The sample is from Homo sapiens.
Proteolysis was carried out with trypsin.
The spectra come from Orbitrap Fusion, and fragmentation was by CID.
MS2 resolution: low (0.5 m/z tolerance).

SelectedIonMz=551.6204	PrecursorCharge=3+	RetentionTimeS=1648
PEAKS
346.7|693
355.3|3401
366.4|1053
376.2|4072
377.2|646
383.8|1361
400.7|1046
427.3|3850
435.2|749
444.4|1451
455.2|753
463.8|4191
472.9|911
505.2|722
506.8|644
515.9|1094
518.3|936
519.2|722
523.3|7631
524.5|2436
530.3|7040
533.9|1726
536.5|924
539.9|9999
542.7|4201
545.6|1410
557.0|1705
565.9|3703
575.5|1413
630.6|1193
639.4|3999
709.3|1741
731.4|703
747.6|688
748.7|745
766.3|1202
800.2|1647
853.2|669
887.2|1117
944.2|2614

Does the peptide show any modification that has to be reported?
Yes, the peptide bears a TMT 6/10/11-plex tag on the N-terminus, oxidation on M10 and a TMT 6/10/11-plex tag on K11.

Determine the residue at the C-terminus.
Lysine (K).

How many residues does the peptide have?
11 residues in total.

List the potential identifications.
[TMT6plex]-NSSGPQSGWM[Oxidation]K[TMT6plex] [0.99]

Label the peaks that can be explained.
- y1, 376.2
- y2, 523.3
- y3, 709.3
- y3^2, 355.3
- y4, 766.3
- y4^2, 383.8
- y5, 853.2
- y5^2, 427.3
- y7^2, 539.9
- b3, 518.3
- b6, 800.2
- b6^2, 400.7
- b7, 887.2
- b7^2, 444.4
- b8, 944.2
- b8^2, 472.9
- b9^2, 565.9
- b10^2, 639.4
- y2-18, 505.2
- b7-18^2, 435.2
- b8-18^2, 463.8
- precursor-18^3, 545.6
- y1 M+1, 377.2
- y2 M+1, 524.5